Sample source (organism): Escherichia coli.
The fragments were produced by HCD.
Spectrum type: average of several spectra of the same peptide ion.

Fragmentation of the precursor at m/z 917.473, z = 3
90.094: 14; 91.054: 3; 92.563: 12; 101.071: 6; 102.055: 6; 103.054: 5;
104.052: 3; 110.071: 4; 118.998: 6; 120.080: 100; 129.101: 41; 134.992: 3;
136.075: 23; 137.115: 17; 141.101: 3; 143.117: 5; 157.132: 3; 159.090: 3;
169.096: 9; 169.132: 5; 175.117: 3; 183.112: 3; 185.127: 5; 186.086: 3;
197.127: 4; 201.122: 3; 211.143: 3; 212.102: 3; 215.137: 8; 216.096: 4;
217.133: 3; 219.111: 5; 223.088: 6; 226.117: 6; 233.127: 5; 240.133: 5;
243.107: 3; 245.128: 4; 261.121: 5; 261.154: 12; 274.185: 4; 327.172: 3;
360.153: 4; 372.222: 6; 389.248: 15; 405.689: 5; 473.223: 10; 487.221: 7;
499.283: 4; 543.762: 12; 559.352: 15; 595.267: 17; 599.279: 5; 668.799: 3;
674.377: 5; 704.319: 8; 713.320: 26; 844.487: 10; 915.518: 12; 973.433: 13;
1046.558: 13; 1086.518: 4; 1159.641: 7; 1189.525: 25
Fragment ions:
y2 261.154
y3 389.248
y5 559.352
y6 674.377
y8 844.487
y9 915.518
y10 1046.558
y11 1159.641
b2 245.128
b3 360.153
b6 599.279
b7 713.320
b9 973.433
b10 1086.518
b11 1189.525
y1-H2O 129.101
y3-NH3 372.222
a2 217.133
internal-PA-CO 141.101
internal-AL-CO 157.132
internal-PA 169.096
internal-AL 185.127
internal-AN 186.086
internal-NP 212.102
internal-FA 219.111
internal-PY-CO 233.127
internal-PAA 240.133
internal-PY 261.121
Imm-M 104.052
Imm-F 120.080
Imm-Y 136.075
Top hit: FPDPAANPYLCFAALLMAGLDGIKNK (prob. 85%) / PFDPAANPYLCFAALLMAGLDGIKNK (prob. 15%)
The order of two neighbouring residues is in doubt.
Bond coverage: 15 of 25
Order not shown by the fragments: F1-P2, P4-A6, P8-Y9, F12-L15, G19-L20, G22-I23, N25-K26